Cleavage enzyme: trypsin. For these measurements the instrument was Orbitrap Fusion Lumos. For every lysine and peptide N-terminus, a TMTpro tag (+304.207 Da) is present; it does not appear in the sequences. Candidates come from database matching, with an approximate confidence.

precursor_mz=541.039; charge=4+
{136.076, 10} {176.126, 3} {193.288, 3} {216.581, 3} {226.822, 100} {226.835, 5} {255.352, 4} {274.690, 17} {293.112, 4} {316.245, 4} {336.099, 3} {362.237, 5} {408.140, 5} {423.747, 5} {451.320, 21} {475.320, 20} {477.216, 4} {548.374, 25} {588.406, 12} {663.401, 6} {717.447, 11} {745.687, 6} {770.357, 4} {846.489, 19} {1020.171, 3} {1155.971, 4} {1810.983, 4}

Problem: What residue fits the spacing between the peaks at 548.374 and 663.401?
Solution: Subtraction gives 115.027, which matches the residue mass of aspartate (D) (115.027).

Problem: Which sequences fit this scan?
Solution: GLIEEMASAYEDPK
P(correct): 99%
Not ruled out: none found

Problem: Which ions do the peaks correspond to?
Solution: y2 548.37, y1 451.32, b2 475.32, b5 846.49, y2(2+) 274.69, b3 588.41, b4 717.45, Y immonium 136.08, y3 663.40, b1 362.24, YED internal 408.14, YE internal 293.11